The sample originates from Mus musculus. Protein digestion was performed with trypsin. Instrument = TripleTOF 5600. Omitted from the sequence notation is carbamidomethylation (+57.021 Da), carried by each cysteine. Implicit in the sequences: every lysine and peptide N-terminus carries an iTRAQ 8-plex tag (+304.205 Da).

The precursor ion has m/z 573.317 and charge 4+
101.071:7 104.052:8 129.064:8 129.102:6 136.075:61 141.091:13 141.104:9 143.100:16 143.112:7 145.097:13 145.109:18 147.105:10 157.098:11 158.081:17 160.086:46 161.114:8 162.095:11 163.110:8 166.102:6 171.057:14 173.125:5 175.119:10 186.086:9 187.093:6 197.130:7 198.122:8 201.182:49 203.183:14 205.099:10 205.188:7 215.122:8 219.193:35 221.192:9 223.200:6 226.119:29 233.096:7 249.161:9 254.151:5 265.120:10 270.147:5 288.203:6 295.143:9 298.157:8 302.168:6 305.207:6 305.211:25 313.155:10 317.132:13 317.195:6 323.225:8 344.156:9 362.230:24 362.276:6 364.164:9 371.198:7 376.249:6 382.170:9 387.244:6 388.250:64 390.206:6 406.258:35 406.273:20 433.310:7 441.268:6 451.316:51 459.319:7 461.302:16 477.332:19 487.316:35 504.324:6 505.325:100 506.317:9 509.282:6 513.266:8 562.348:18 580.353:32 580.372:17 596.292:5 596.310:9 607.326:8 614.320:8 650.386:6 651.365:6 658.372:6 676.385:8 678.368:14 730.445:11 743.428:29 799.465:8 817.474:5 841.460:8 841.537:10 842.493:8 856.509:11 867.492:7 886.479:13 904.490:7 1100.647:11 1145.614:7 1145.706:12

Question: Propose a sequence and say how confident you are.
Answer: TVPQSSLTMGQLYEK (prob. 99%)

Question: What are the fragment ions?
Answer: 451.316 = y1 | 580.353 = y2 | 743.428 = y3 | 856.509 = y4 | 406.258 = b1 | 505.325 = b2 | 730.445 = b4 | 817.474 = b5 | 904.490 = b6 | 562.348 = y2-H2O | 487.316 = b2-H2O | 799.465 = b5-H2O | 886.479 = b6-H2O | 1100.647 = b8-H2O | 477.332 = a2 | 302.168 = internal SLT | 513.266 = internal PQSSL | 101.071 = imm. Q | 104.052 = imm. M | 136.075 = imm. Y | 305.211 = tag ion